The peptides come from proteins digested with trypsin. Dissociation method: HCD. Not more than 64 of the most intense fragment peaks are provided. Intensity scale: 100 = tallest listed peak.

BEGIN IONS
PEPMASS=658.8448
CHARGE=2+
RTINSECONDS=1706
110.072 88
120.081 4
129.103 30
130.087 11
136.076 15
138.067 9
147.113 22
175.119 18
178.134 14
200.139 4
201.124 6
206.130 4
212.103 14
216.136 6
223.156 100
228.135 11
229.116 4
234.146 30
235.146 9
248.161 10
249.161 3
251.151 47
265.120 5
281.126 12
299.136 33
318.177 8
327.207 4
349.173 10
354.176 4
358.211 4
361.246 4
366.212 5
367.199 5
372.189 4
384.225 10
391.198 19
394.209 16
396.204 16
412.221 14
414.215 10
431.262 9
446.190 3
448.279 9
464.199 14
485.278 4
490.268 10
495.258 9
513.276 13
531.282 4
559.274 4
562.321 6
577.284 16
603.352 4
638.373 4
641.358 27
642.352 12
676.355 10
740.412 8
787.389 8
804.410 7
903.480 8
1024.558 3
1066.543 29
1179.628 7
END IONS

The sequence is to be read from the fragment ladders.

The uncharged mass of the precursor at m/z 658.8448 (2+) is 1315.675 Da.

y series, C-terminal end first, starting from the mass of water plus a proton (19.018):
y1 147.113: +128.095 = K
y2 234.146: +87.033 = S
y3 349.173: +115.027 = D
y4 464.199: +115.026 = D
y5 577.284: +113.085 = L/I
y6 676.355: +99.071 = V
y7 804.410: +128.055 = Q
y8 903.480: +99.070 = V
y9 1066.543: +163.063 = Y
y10 1179.628: +113.085 = L/I
Intact peptide (MH+) less the final y ion: 137.05 = H

b ions read from the N-terminal end; the starting point is a proton (1.007):
b2 251.151: +250.144 = a gap that could be H + L/I
b3 414.215: +163.064 = Y
b(n) 740.412: +326.197 = an open gap

Answer: the peptide is HIYVQVIDDSK, with calculated mass 1315.677 Da. These steps cannot tell L from I.

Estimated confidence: 99%
Fragment ions: 110.072 is Imm-H, 129.103 is y1-H2O, 130.087 is y1-NH3, 136.076 is Imm-Y, 147.113 is y1, 200.139 is VQ-CO internal, 201.124 is ID-CO internal, 216.136 is y2-H2O, 223.156 is a2, 228.135 is VQ internal, 229.116 is ID internal, 234.146 is y2, 251.151 is b2, 349.173 is y3, 391.198 is YVQ internal, 396.204 is b3-H2O, 414.215 is b3, 446.190 is y4-H2O, 464.199 is y4, 490.268 is YVQV internal, 559.274 is y5-H2O, 577.284 is y5, 676.355 is y6, 740.412 is b6, 787.389 is y7-NH3, 804.410 is y7, 903.480 is y8, 1066.543 is y9, 1179.628 is y10